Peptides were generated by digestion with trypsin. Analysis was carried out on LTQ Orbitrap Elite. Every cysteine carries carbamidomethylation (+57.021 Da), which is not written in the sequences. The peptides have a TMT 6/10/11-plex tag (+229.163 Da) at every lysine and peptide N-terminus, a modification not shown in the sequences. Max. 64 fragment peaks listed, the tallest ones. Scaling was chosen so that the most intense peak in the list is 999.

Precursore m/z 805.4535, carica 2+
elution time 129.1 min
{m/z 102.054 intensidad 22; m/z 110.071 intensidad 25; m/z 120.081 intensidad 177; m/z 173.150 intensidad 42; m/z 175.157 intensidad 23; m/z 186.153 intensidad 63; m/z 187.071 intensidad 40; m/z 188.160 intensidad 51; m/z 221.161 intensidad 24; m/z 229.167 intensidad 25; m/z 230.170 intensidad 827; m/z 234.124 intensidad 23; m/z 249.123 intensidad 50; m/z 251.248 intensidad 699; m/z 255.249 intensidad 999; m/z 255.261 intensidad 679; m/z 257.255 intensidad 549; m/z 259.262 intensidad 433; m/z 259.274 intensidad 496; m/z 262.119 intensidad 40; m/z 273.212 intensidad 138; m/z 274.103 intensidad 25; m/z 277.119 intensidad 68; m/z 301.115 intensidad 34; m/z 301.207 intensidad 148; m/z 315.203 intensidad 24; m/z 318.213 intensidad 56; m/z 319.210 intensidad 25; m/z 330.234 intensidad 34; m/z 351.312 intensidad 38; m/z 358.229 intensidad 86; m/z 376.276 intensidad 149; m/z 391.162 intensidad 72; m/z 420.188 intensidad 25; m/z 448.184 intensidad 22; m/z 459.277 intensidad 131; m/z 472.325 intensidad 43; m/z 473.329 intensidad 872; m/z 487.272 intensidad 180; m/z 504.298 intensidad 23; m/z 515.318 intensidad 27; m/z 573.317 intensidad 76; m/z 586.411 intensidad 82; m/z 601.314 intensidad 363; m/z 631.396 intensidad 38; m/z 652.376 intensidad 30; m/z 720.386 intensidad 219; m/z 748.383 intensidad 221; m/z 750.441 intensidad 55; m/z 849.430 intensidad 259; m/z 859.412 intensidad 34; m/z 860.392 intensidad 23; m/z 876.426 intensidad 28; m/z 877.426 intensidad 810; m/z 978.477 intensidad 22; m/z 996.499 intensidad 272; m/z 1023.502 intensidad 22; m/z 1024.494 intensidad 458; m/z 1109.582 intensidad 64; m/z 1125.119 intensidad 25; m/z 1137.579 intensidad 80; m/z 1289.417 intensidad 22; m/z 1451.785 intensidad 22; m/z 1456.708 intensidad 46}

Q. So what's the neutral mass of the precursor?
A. 1608.892 Da, calculated as (m/z − 1.00728) × 2.

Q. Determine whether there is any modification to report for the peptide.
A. Modifications to report: none.

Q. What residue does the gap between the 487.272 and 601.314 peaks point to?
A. Between the peaks lies a gap of 114.042, matching asparagine (N), for which the residue mass is 114.043.

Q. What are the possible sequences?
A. {"AGENFEFIPK": 0.99}

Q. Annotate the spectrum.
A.
ion	m/z
y1	376.276
y2	473.329
y3	586.411
b1	301.207
b2	358.229
b3	487.272
b4	601.314
b5	748.383
b6	877.426
b7	1024.494
b8	1137.579
b6-H2O	859.412
b6-NH3	860.392
a1	273.212
a2	330.234
a3	459.277
a4	573.317
a5	720.386
a6	849.430
a7	996.499
a8	1109.582
int. GEN	301.115
int. ENF	391.162
int. GENF	448.184
immonium E	102.054
immonium F	120.081
whole tag	230.170

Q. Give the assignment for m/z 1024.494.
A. The peak at m/z 1024.494 is b7: the first 7 residues (AGENFEF), charge 1+.

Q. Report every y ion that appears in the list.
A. y1, y2 and y3.